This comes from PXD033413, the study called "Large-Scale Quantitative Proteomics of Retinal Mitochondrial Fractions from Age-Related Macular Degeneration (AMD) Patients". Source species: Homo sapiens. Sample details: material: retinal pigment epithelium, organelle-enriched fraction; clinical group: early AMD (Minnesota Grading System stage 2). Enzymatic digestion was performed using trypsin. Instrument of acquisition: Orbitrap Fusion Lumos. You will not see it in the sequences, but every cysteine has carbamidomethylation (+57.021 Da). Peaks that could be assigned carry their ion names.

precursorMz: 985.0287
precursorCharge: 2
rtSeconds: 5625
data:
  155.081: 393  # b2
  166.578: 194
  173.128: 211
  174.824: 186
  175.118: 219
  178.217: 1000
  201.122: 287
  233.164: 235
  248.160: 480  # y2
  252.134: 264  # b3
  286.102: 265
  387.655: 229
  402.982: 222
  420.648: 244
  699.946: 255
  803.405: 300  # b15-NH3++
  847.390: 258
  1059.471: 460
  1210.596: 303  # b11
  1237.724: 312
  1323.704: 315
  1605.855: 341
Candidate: GPPLGFYHVQNIAVEVTK
Reliability: probable
Modifications: none
Molecular formula: C92H141N23O25
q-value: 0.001
Organism: Homo sapiens
Precursor neutral mass: 1968.043 Da